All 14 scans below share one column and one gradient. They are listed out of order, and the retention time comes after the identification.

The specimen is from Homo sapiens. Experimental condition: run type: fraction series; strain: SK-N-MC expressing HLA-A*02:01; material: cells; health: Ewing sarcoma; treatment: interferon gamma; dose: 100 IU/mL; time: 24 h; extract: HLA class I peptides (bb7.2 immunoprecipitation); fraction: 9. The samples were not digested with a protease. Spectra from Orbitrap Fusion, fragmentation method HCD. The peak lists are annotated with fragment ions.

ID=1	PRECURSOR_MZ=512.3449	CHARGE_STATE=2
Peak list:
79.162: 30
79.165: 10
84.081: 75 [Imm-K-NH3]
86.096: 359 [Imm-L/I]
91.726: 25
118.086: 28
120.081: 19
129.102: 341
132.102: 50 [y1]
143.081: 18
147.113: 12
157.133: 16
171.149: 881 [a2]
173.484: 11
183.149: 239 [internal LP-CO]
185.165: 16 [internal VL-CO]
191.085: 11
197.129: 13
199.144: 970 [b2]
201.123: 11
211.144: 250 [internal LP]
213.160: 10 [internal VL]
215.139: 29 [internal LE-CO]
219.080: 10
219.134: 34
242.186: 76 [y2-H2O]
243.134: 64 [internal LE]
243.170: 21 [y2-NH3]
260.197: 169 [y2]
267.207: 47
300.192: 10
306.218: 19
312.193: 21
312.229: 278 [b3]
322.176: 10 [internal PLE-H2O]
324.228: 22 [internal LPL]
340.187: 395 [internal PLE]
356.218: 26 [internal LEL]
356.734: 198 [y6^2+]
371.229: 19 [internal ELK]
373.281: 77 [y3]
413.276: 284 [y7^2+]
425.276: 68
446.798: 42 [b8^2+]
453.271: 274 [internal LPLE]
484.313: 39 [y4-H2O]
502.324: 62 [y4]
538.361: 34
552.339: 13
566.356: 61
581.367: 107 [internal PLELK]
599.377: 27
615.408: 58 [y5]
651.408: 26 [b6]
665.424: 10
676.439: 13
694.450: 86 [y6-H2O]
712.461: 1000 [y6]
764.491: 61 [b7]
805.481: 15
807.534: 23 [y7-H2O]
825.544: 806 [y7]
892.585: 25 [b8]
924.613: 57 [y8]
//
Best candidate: VVLPLELKL
Probability: 99%
Competing matches: none
RT (min): 91.7

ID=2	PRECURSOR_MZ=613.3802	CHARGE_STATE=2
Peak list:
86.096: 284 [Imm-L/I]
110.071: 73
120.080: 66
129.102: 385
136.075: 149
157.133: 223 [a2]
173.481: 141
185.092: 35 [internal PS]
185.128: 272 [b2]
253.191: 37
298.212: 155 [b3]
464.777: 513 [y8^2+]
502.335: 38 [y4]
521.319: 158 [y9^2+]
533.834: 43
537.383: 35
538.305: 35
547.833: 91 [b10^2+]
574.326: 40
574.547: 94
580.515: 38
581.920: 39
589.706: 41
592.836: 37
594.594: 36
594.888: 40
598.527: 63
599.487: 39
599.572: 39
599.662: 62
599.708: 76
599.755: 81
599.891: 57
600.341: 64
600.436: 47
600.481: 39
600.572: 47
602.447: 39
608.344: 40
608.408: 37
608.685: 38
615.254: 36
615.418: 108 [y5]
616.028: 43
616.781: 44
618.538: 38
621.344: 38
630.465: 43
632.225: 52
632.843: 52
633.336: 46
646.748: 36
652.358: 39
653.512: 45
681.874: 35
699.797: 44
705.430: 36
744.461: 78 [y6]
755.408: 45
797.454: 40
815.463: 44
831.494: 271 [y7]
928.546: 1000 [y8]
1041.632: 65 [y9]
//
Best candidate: ALLPSELRTLI
Probability: 99%
Competing matches: none
RT (min): 92.8

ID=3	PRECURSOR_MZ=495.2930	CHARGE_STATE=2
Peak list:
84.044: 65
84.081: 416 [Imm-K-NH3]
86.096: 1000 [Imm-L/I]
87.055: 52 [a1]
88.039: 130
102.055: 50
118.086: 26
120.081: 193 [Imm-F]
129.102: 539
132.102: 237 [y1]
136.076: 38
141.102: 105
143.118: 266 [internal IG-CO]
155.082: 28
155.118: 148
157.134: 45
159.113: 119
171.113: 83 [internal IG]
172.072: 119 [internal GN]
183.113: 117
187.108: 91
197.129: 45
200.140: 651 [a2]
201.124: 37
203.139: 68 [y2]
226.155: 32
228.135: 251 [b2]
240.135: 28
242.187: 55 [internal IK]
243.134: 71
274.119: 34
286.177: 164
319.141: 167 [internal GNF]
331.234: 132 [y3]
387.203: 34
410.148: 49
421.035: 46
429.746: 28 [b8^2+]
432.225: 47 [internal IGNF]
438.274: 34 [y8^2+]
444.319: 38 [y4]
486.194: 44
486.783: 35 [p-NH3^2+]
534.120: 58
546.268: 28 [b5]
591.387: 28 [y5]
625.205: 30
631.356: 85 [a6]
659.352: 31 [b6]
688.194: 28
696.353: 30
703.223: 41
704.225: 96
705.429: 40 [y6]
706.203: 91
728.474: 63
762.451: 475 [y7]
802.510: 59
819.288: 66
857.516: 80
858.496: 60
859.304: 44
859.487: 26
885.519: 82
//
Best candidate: NIGNFIKAI
Probability: 99%
Competing matches: none
RT (min): 75.8

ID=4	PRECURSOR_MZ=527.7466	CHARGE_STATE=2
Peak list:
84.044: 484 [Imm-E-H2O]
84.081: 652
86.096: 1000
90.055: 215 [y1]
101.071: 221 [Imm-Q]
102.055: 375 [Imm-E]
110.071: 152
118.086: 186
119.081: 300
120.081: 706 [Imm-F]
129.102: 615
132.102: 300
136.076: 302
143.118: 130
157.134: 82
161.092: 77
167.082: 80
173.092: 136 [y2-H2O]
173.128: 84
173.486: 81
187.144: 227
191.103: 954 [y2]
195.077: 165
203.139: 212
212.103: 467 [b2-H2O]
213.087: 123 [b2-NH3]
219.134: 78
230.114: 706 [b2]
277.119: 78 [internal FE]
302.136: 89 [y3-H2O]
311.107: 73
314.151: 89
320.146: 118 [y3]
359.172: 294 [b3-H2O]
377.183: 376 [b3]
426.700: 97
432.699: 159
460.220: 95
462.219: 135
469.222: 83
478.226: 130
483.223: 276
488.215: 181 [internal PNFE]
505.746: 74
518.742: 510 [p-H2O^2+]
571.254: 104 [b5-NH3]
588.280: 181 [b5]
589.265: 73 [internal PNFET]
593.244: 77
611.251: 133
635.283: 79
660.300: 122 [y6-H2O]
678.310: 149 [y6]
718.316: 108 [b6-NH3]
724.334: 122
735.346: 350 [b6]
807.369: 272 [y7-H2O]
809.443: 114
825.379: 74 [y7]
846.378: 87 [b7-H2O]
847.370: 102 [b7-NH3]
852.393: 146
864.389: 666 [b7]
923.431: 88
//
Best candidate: TQFPNFETA
Probability: 99%
Competing matches: none
RT (min): 73.3

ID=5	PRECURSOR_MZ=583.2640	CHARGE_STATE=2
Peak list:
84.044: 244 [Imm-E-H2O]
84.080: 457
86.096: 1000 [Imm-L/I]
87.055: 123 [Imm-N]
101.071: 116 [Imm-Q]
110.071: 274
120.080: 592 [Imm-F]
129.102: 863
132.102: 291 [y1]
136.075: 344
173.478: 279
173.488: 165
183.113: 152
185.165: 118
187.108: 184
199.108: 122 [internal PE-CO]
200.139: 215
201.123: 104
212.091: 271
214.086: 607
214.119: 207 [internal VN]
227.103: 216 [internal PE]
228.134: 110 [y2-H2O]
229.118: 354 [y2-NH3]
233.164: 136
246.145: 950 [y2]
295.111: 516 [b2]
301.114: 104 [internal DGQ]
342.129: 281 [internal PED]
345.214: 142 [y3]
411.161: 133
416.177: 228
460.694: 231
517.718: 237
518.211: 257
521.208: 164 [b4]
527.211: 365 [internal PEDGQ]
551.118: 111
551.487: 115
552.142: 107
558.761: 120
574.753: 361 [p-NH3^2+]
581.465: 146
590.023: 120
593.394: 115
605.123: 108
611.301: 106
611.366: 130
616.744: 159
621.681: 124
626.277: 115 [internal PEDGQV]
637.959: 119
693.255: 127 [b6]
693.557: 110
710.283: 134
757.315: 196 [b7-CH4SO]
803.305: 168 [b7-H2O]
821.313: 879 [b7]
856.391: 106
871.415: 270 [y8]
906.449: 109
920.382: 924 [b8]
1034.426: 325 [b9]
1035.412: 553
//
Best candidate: FM[Oxidation]PEDGQVNI
Probability: 99%
Competing matches: none
RT (min): 64.2

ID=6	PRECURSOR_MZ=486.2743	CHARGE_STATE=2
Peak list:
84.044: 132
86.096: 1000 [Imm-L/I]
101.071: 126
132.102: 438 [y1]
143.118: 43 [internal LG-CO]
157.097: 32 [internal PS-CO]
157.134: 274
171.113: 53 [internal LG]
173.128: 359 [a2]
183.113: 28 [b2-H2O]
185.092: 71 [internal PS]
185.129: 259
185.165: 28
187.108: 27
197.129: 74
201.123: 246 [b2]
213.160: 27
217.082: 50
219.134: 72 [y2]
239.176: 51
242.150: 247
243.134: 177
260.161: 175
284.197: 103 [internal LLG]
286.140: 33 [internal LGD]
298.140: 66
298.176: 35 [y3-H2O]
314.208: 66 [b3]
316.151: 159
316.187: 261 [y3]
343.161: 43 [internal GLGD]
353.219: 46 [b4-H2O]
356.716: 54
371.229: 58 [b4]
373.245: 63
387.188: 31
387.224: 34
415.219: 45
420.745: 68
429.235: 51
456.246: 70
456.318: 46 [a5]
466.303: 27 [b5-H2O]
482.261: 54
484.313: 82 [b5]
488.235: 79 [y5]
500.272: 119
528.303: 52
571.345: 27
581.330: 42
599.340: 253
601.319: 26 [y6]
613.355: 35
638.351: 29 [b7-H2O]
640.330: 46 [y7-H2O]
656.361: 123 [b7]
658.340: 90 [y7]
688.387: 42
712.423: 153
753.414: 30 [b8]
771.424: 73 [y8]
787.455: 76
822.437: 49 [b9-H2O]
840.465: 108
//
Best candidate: SLLGLGDPSL
Probability: 98%
Competing matches: none
RT (min): 96.8

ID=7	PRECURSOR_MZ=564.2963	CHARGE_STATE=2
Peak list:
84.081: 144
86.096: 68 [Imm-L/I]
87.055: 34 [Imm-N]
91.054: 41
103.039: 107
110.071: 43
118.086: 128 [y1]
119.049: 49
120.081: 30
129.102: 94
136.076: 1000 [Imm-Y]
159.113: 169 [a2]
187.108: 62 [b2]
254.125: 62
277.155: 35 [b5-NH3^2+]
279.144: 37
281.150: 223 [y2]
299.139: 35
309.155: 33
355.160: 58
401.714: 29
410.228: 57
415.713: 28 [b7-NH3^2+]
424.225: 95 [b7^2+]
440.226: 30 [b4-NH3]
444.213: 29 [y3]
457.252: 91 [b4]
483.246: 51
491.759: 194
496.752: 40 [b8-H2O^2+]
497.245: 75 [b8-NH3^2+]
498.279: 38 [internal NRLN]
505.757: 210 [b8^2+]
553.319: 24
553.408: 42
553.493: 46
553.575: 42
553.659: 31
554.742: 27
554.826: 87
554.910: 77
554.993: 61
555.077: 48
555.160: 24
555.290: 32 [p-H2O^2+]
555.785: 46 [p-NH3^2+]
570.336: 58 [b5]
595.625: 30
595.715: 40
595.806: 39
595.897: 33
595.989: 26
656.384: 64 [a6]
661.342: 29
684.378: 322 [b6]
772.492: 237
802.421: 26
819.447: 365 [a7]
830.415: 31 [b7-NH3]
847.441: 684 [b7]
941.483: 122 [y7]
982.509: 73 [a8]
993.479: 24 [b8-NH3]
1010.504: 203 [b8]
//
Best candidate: SVNRLNYYV
Probability: 99%
Competing matches: none
RT (min): 53.4

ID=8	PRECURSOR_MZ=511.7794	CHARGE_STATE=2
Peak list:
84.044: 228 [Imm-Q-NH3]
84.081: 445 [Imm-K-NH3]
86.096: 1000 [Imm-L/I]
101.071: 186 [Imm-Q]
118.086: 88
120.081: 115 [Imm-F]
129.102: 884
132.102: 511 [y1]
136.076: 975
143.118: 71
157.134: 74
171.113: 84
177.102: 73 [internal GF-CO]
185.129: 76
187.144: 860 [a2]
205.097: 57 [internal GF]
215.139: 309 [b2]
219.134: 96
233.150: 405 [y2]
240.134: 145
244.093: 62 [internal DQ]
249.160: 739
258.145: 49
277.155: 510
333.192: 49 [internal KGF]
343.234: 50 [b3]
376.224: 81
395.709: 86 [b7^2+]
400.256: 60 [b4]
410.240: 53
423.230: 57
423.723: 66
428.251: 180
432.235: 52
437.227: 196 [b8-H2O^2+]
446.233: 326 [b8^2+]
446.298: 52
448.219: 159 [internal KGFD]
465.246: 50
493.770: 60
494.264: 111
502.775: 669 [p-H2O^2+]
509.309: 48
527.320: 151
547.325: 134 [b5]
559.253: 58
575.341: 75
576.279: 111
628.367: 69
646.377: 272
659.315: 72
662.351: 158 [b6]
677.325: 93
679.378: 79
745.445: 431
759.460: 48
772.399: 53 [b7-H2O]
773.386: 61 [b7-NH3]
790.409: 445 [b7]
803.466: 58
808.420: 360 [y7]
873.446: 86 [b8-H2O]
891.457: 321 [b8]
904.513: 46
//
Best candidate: TLKGFDQTI
Probability: 99%
Competing matches: none
Likely co-fragmented peptide: YLVAEKVTV, charge 2, m/z 511.30; its peaks: y1 118.09, y2 219.13, b2 277.16, b3 376.22, y4 446.30, y5 575.34, y6 646.38, y7 745.45, b7 803.47, b8 904.51
RT (min): 54.4

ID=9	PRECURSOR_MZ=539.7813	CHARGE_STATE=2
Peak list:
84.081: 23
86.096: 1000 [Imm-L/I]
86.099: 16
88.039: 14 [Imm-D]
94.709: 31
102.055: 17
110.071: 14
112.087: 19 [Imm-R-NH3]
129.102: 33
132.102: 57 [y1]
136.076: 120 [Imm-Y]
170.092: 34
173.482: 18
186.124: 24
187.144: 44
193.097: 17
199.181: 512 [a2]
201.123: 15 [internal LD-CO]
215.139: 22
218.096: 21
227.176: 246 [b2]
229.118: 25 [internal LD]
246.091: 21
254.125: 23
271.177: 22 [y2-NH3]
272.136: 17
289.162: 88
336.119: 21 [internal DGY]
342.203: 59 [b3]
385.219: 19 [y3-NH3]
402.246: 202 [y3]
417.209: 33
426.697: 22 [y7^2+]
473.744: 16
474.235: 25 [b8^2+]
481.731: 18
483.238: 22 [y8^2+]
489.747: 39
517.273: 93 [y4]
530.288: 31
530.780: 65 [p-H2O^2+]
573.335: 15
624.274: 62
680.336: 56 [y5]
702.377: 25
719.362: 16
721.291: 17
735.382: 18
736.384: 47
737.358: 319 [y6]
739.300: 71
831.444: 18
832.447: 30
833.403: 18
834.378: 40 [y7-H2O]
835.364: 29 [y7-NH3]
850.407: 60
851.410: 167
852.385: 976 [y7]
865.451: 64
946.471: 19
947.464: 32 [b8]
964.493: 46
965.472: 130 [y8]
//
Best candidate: LLDGYDNRL
Probability: 99%
Competing matches: none
RT (min): 58.5

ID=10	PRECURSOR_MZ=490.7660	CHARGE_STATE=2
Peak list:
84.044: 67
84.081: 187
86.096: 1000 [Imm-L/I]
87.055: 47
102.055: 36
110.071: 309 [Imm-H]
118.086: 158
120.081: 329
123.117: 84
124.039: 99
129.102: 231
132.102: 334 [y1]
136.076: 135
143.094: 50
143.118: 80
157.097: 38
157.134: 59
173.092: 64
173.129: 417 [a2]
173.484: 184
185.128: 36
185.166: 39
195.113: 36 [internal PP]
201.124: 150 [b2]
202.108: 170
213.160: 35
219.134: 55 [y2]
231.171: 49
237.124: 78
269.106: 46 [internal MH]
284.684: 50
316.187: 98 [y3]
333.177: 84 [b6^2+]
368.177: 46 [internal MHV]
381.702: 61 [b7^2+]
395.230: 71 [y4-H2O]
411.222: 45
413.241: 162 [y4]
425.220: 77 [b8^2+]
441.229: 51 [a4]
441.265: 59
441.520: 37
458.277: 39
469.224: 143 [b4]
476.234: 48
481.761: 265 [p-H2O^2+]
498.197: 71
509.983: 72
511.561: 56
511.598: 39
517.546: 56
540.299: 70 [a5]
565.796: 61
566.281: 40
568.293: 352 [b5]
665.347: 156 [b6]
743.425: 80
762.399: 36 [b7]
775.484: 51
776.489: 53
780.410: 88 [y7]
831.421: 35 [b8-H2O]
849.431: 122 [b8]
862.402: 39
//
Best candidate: SLMHVPPSL
Probability: 99%
Competing matches: none
RT (min): 65.6

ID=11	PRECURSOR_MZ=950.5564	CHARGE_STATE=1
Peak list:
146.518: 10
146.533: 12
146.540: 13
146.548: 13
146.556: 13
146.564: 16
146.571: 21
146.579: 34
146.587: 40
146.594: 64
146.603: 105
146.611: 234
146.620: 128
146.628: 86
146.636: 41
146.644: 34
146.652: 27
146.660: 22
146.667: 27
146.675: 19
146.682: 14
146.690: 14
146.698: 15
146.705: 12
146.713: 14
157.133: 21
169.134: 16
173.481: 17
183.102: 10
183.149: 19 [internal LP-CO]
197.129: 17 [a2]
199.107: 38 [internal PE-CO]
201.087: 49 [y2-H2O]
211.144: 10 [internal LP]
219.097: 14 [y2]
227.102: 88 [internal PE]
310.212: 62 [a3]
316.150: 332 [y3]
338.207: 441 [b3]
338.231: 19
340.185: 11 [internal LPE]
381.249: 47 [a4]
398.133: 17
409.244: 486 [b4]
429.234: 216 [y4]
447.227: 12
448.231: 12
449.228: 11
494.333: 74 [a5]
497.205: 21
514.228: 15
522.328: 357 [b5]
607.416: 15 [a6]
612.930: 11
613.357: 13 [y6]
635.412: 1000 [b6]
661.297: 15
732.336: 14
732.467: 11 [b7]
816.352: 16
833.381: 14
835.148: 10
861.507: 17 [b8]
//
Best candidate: [Gln->pyro-Glu]-QLLAILPEA
Probability: 99%
Competing matches: none
RT (min): 112.2

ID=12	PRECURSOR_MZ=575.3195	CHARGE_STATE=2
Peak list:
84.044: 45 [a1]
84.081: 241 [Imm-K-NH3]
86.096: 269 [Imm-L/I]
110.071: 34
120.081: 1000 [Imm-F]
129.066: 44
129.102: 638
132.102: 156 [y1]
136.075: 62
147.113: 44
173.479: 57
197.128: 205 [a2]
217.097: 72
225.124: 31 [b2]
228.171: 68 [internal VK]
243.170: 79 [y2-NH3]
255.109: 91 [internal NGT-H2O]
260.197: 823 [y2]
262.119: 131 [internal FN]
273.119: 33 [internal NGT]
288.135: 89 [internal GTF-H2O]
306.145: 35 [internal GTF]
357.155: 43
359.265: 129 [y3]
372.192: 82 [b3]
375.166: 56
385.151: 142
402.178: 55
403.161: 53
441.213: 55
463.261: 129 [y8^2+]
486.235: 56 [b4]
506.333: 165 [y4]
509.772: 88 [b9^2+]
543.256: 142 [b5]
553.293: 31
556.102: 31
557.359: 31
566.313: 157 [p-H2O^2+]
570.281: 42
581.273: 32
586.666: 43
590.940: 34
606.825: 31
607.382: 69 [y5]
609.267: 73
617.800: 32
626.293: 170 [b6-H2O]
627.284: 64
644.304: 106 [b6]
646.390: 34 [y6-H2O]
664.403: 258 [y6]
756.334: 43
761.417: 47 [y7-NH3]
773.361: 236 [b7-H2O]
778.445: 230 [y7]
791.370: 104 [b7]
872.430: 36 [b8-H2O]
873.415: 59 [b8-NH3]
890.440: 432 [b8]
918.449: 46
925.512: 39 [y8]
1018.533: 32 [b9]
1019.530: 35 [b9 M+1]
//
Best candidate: [Gln->pyro-Glu]-QIFNGTFVKL
Probability: 99%
Competing matches: none
RT (min): 107.4

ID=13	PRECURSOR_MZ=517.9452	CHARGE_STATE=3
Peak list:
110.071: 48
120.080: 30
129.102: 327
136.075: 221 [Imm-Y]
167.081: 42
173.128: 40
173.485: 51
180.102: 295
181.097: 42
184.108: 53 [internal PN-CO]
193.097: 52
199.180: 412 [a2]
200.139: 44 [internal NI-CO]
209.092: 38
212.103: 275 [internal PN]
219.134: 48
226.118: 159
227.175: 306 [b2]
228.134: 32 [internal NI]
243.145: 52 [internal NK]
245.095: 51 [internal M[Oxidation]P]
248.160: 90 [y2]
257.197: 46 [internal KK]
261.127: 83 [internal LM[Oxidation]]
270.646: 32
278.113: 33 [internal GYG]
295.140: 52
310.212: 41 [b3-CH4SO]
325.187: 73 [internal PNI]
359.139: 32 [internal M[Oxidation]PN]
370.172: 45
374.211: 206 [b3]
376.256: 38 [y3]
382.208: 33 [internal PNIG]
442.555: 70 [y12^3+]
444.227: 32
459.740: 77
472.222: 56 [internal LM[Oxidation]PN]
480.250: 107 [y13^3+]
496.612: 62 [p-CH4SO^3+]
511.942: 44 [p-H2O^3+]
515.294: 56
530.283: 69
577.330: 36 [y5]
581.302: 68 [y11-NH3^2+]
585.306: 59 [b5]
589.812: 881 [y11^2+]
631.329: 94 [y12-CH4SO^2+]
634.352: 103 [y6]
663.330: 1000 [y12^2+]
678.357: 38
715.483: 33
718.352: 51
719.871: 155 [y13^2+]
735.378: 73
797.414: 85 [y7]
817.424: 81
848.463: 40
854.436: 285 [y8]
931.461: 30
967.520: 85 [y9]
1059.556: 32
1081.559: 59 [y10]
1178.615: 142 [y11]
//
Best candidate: ILM[Oxidation]PNIGYGSNKKT
Probability: 99%
Competing matches: none
RT (min): 40.5

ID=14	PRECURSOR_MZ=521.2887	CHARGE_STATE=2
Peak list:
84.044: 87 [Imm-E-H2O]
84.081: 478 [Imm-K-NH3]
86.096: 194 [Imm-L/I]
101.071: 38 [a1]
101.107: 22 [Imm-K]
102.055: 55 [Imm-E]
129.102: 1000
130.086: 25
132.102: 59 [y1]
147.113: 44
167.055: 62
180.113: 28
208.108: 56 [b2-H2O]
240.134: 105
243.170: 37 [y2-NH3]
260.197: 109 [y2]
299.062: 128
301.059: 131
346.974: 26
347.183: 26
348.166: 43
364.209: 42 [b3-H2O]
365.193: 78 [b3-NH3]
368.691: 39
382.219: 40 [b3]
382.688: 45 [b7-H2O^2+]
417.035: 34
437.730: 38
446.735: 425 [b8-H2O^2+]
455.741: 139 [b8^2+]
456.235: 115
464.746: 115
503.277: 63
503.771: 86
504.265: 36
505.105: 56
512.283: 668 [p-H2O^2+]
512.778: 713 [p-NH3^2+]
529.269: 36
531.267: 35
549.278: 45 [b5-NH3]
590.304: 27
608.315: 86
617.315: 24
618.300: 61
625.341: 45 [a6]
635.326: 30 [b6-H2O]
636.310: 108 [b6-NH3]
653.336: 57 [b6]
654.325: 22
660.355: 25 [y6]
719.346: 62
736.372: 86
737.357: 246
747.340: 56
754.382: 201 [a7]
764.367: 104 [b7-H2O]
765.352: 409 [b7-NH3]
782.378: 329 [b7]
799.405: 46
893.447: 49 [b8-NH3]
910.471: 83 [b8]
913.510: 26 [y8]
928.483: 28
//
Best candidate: QPRPSSEKI
Probability: 99%
Competing matches: none
RT (min): 21.6